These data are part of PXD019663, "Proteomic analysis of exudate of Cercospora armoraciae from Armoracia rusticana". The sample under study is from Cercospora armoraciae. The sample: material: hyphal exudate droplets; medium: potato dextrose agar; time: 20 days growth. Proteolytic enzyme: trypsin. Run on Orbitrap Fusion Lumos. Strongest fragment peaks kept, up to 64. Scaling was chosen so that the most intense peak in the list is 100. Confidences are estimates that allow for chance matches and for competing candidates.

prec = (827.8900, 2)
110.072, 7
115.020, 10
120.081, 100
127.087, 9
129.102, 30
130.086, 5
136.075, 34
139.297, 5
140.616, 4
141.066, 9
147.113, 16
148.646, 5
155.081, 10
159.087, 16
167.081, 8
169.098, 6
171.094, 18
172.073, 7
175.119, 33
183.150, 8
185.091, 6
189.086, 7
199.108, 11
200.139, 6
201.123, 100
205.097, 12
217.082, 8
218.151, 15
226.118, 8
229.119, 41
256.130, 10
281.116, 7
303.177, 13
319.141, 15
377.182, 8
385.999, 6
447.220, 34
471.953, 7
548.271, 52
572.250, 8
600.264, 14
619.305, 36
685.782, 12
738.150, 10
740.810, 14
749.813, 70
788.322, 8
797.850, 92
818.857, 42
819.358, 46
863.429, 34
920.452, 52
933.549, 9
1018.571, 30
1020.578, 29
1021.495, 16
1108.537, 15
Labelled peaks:
mz,ion
147.113,y1
218.151,y2
447.220,y5
548.271,y6
619.305,y7
863.429,y9
920.452,y10
1021.495,y11
1108.537,y12
229.119,b2
129.102,y1-H2O
130.086,y1-NH3
200.139,y2-H2O
201.123,a2
127.087,int(GP-CO)
155.081,int(GP)
172.073,int(GN)
189.086,int(ST)
205.097,int(FG)
256.130,int(TGP)
319.141,int(FGN)
377.182,int(FATG)
120.081,F immonium
Candidate: DIFGNSTGPFATGGN(+0.98)AK (prob. 98%)
Modified residues: deamidation on N15; Elemental formula: C72H107N19O26; Calculated mass: 1653.7635 Da; Intensity explained: 51%; Backbone bonds with an ion: 10 of 16; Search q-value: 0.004; Order taken from the database: D1-I2, F3-N5, P9-F10, G13-N15